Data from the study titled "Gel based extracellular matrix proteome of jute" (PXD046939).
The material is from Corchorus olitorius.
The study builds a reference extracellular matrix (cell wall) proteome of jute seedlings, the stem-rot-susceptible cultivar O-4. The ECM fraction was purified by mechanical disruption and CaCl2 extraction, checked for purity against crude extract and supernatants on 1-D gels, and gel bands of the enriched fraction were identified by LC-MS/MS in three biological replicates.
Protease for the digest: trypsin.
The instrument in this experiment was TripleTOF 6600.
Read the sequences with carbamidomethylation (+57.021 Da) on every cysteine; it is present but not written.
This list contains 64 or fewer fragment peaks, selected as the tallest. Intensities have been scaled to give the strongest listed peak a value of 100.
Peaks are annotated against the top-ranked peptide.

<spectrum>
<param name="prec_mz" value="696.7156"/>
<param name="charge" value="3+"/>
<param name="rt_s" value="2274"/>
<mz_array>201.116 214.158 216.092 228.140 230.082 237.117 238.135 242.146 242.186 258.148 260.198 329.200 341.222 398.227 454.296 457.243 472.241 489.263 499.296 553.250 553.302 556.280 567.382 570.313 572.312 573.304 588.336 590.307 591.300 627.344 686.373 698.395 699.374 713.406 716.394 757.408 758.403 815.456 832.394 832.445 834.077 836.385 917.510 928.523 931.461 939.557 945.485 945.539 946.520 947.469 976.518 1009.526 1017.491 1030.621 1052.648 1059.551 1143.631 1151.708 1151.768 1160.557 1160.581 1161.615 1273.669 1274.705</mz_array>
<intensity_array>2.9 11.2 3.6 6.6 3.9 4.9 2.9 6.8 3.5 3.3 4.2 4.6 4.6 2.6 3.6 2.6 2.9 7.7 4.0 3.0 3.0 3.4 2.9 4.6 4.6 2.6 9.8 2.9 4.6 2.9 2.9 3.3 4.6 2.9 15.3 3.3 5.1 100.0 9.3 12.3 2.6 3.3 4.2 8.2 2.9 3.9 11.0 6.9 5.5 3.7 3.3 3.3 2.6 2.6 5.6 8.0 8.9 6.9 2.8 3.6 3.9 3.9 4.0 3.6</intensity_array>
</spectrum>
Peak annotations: 260.198 = y2, 489.263 = y4, 588.336 = y5, 716.394 = y6, 815.456 = y7, 928.523 = y8, 1143.631 = y10, 572.312 = y10++, 242.186 = b2, 591.300 = b5, 832.445 = b8, 945.485 = b9, 1059.551 = b10, 1160.581 = b11, 1273.669 = b12, 472.241 = y4-NH3, 570.313 = y5-H2O, 698.395 = y6-H2O, 699.374 = y6-NH3, 573.304 = b5-H2O, 757.408 = b7-H2O, 917.510 = a9, 216.092 = internal NT, 258.148 = internal SGI, 341.222 = internal IVQ
Hits:
- KLDFSPSGINTIVQVNDLK [confident]
Mods: none; Elemental formula: C93H154N24O30; Share of listed intensity explained: 60%; Source protein: Cellular retinaldehyde binding/alpha-tocopherol transport (COLO4_24657, A0A1R3I8B9); Taxon: Corchorus olitorius; Neutral mass: 2087.125 Da